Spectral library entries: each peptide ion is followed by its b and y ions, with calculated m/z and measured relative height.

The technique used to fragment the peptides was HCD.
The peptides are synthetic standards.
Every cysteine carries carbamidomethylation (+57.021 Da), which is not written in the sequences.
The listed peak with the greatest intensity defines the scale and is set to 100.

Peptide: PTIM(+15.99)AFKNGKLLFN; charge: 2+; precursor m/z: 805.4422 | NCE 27
133.061	2	y1
199.108	2	b2
280.129	4	y2
459.227	2	b4
530.264	2	b5
552.797	2	b10^2
609.339	6	b11^2
649.850	1	y11^2
665.881	13	b12^2
677.333	2	b6
691.414	1	y6
706.392	3	y12^2
739.415	20	b13^2
756.916	2	y13^2
805.457	100	y7
933.552	2	y8
1080.620	2	y9
1104.587	2	b10
1151.657	1	y10
1330.755	2	b12

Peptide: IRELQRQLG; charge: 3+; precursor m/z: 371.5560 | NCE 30
189.123	4	y2
200.121	3	b3^2
270.192	15	b2
398.743	97	b6^2
399.235	57	b3
462.772	100	b7^2
473.283	20	y4
500.288	13	y8^2
512.319	15	b4
519.314	7	b8^2
601.342	12	y5
640.378	7	b5

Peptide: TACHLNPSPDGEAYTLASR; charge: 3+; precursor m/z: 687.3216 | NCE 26
173.092	2	b2
175.119	1	y1
262.151	4	y2
333.188	14	y3
349.158	5	b6^2
355.695	4	y6^2
397.684	12	b7^2
441.200	36	b8^2
446.272	10	y4
470.182	7	b4
489.727	1	b9^2
547.240	2	b10^2
547.320	31	y5
575.751	2	b11^2
583.266	12	b5
590.286	100	y11^2
633.802	1	y12^2
640.272	18	b12^2
675.791	18	b13^2
682.328	15	y13^2
697.309	54	b6
710.383	41	y6
757.322	4	b14^2
781.420	28	y7
794.361	2	b7
807.846	4	b15^2
864.388	10	b16^2
881.393	47	b8
910.463	7	y8
967.484	16	y9
1082.511	10	y10
1093.473	2	b10
1179.564	75	y11
1279.537	2	b12
1350.574	4	b13

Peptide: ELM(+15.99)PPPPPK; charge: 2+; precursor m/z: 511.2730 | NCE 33
147.113	5	y1
243.134	13	b2
244.166	18	y2
268.166	5	y5^2
316.692	10	y6^2
341.218	48	y3
390.169	9	b3
390.210	7	y7^2
438.271	100	y4
535.324	58	y5
584.275	2	b5
632.377	91	y6
779.412	7	y7

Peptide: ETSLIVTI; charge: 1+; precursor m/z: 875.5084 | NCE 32
132.102	3	y1
231.098	14	b2
233.150	18	y2
318.130	49	b3
332.218	5	y3
431.214	100	b4
544.298	45	b5
643.366	8	b6

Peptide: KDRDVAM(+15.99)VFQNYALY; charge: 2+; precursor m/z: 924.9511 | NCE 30
182.081	9	y1
244.129	2	b2
295.165	25	y2
366.202	1	y3
400.230	2	b3
466.237	5	b8^2
515.257	8	b4
529.266	2	y4
539.771	6	b9^2
603.800	14	b10^2
614.326	9	b5
643.309	3	y5
660.822	45	b11^2
685.363	14	b6
742.354	54	b12^2
771.367	2	y6
777.872	100	b13^2
832.398	17	b7
834.414	45	b14^2
931.467	27	b8
1078.535	18	b9
1206.594	14	b10
1320.636	9	b11
1483.700	4	b12
1554.737	10	b13

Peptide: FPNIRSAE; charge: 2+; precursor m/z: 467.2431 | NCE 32
148.060	12	y1
219.098	2	y2
245.128	6	b2
359.171	2	b3
393.716	92	b7^2
462.231	11	y4
575.315	26	y5
689.358	100	y6
786.426	59	b7

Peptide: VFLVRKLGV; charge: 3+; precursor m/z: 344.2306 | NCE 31
118.086	9	y1
175.108	27	y2
247.144	3	b2
286.698	6	y5^2
288.192	3	y3
336.232	15	y6^2
392.774	84	y7^2
416.287	6	y4
457.303	4	b8^2
466.308	87	y8^2
572.388	42	y5
671.456	100	y6
784.540	35	y7

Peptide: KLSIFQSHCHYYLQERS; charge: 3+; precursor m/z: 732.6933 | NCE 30
242.186	11	b2
262.151	9	y2
329.218	6	b3
391.194	9	y3
519.252	9	y4
551.279	6	b9^2
619.809	9	b10^2
628.280	9	y9^2
632.336	20	y5
696.809	11	y10^2
701.340	11	b11^2
740.325	17	y11^2
795.400	29	y6
804.355	9	y12^2
877.889	51	y13^2
934.431	23	y14^2
958.463	26	y7
977.947	100	y15^2
1034.489	40	y16^2
1095.522	23	y8
1255.552	14	y9

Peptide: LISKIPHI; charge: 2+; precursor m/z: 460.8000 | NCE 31
132.102	1	y1
227.175	12	b2
269.161	18	y2
304.200	2	y5^2
314.207	1	b3
347.716	10	y6^2
366.214	100	y3
395.253	4	b7^2
404.258	10	y7^2
442.302	3	b4
479.298	10	y4
555.386	3	b5
607.393	4	y5
652.439	2	b6
694.425	44	y6
789.498	2	b7
807.509	6	y7

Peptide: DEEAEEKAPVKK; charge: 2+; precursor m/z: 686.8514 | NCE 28
147.113	100	y1
245.077	64	b2
275.208	40	y2
374.119	51	b3
445.157	30	b4
471.329	48	y4
500.295	34	y9^2
542.366	28	y5
564.817	59	y10^2
629.338	29	y11^2
670.461	25	y6
799.504	31	y7
902.374	24	b8
999.583	29	y9
1098.495	29	b10
1128.626	23	y10

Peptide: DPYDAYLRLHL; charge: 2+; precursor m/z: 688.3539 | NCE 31
213.087	31	b2
269.161	26	y2
376.150	31	b3
382.245	8	y3
443.269	4	y7^2
491.177	33	b4
497.735	5	b8^2
500.782	4	y8^2
538.346	23	y4
554.277	4	b9^2
562.214	20	b5
582.314	17	y9^2
622.807	21	b10^2
630.840	100	y10^2
651.430	28	y5
725.278	7	b6
814.493	41	y6
885.531	49	y7
994.463	7	b8
1000.557	64	y8
1107.547	16	b9
1163.621	28	y9